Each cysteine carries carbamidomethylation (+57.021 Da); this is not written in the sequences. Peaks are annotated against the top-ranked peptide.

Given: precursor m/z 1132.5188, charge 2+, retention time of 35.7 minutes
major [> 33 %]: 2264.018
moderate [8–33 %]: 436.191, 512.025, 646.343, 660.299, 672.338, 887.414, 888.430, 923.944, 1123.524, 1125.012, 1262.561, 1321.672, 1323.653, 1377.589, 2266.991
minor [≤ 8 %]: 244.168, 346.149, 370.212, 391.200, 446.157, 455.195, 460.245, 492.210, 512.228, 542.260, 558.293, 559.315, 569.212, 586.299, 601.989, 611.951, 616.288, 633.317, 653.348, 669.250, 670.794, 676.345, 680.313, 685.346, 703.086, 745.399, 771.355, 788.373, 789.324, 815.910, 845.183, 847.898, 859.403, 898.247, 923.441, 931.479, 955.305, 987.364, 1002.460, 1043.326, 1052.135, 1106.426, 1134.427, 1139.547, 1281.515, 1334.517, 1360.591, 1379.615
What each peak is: y2 +PK at 244.17, y4 +SE at 460.25, y5 +V at 559.32, y6 +S at 646.34, y7 +V at 745.40, y9 +GE at 931.48, y12 +EDS at 1262.56, y13 +D at 1377.59, y16++ +LQV at 859.40, y17++ +Q at 923.44, b6 at 660.30, b7 +Q at 788.37, b8 +V at 887.41, b9 +D at 1002.46, y13-NH3 at 1360.59, p-H2O++ at 1123.52, p at 2264.02, int(QLQ) at 370.21, y17++ isotope at 923.94
Assignment: MATDQLQVDEDSGEVSVSEPK, 0.99
Formula: C92H150N24O40S; Calculated mass: 2263.0162 Da; Error: +3.0 ppm; Stretches of unproven order: M1-D4, E10-S12, G13-E14, S18-E19, P20-K21

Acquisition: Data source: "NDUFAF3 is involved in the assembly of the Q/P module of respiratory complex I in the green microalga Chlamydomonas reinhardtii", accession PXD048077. Sampled organism(s): Chlamydomonas reinhardtii. The study asks how mitochondrial complex I, including the ferredoxin bridge and carbonic anhydrase domain, is assembled in Chlamydomonas reinhardtii, focusing on the assembly factor NDUFAF3. Mitochondria from a strain with C-terminally 3xFLAG-tagged NDUFAF3 were used for anti-FLAG immunoprecipitations, compared with wild-type mitochondria. Protein G immunoprecipitations with or without TYKY antibodies were also run, and interacting proteins were identified by mass spectrometry. Experimental condition: material: purified mitochondria; extract: immunoprecipitation eluate. The protease used was trypsin. Measured on Q Exactive.